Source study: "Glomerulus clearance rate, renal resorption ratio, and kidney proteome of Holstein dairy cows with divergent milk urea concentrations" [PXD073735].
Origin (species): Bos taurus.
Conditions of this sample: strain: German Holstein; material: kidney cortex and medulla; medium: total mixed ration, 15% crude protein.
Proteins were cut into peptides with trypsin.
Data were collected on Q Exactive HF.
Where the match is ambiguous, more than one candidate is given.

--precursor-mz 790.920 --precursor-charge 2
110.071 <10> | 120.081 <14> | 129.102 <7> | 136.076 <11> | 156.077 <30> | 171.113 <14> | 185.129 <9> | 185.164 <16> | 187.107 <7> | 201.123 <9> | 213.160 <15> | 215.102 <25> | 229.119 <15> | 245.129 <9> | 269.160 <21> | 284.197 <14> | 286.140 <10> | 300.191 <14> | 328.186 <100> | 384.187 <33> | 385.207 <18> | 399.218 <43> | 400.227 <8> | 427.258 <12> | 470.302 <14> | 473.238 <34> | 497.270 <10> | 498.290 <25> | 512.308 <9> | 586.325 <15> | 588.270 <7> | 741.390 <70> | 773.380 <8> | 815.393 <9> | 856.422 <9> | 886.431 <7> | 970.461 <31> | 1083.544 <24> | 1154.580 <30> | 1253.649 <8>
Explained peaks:
156.077 y1
269.160 y2
384.187 y3
497.270 y4
741.390 y6
856.422 y7
970.461 y8
1083.544 y9
1154.580 y10
1253.649 y11
215.102 b2
328.186 b3
427.258 b4
498.290 b5
187.107 a2
300.191 a3
171.113 internal VA
185.129 internal AI
185.164 internal IV-CO
201.123 internal DI-CO
213.160 internal IV
229.119 internal DI
245.129 internal PF
284.197 internal IVA
473.238 internal DPFI
586.325 internal PFIDL
110.071 H immonium
120.081 F immonium
ID: VDIVAINDPFIDLH
P(correct): 99%
Molecular formula: C73H113N17O22
Share of listed intensity explained: 80%
Cleavage: one end was not made by the enzyme
Order not shown by the fragments: V1-D2, P9-F10